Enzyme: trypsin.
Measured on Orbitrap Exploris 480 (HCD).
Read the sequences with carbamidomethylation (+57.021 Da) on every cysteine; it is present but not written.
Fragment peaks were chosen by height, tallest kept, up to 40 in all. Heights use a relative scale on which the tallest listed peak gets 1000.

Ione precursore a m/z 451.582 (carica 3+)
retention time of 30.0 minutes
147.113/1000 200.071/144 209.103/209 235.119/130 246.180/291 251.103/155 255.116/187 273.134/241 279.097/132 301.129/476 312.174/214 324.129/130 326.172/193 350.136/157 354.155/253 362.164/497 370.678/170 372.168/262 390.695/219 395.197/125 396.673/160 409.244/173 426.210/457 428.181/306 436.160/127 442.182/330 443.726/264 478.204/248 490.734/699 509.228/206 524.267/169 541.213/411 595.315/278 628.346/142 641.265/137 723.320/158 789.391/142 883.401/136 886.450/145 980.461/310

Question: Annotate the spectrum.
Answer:
m/z 147.113: y(1)
m/z 628.346: y(10)++
m/z 326.172: b(5)++
m/z 390.695: b(6)++
m/z 426.210: b(7)++
m/z 980.461: b(8)
m/z 490.734: b(8)++

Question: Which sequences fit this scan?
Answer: PYRPHEAELIK
Confidence: confident

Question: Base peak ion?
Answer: The identity of the m/z 147.113 peak is y(1): the last residue (K), charge 1+.

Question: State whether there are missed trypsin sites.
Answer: None.

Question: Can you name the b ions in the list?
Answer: b5, b6, b7 and b8.

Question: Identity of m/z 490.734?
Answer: Assignment for m/z 490.734: b(8)++, i.e. the first 8 residues (PYRPHEAE), charge 2+.